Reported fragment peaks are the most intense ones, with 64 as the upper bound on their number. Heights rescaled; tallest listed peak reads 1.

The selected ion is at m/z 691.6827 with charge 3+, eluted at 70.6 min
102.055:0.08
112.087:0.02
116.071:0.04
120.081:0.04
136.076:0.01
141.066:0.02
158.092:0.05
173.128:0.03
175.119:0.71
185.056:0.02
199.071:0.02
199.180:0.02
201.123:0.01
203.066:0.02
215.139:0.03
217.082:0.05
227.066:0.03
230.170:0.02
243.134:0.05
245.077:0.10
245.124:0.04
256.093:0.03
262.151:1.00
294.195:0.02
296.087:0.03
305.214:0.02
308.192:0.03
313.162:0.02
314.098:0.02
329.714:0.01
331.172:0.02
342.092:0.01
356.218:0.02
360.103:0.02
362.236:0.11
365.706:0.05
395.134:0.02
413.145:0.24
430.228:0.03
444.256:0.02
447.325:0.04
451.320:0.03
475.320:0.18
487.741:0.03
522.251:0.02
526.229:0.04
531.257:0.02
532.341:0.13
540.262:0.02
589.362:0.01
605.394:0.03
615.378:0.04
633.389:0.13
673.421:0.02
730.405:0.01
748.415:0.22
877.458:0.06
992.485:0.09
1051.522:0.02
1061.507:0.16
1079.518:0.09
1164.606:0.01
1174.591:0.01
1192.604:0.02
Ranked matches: {"[+304.2071]-GLGTDEDSLIEIIC[+47.9847]SR": 0.90}
Mods: a TMTpro tag on the N-terminus and trioxidation on C14
Chemical formula: C79[13C]7H146N20[15N]2O34S
Monoisotopic mass: 2072.0268 Da
Mass error: -0.3 ppm
Bonds covered: 13 of 15
Residues the ladder does not order: I10-I12
Peak assignments: y2 = 262.151; y1 = 175.119; y3 = 413.145; b5 = 748.415; b2 = 475.320; b8-H2O = 1061.507; b3 = 532.341; b4 = 633.389; b1 = 362.236; int. DE = 245.077; b8 = 1079.518; b7 = 992.485; E immonium = 102.055; b6 = 877.458; int. IE = 243.134; int. TD = 217.082; y1-NH3 = 158.092; a2 = 447.325; y4 = 526.229; b4-H2O = 615.378; y2-NH3 = 245.124; int. DE-H2O = 227.066; int. IE-CO = 215.139; int. SL-CO = 173.128; a4 = 605.394; tag ion = 305.214; int. DED = 360.103; y3-H2O = 395.134; int. DS = 203.066; int. TD-H2O = 199.071; int. DS-H2O = 185.056; a8 = 1051.522; b9 = 1192.604; int. LIE = 356.218; R-NH3 immonium = 112.087; b5-H2O = 730.405; b9-H2O = 1174.591; a9 = 1164.606; int. DED-H2O = 342.092; int. SL = 201.123

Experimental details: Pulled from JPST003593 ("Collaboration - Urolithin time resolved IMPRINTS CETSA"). This one is from Homo sapiens. Sample conditions: strain: HEK293; material: cells; fraction: 8. Cleavage enzyme: trypsin. How were the spectra acquired? On Q Exactive, using HCD.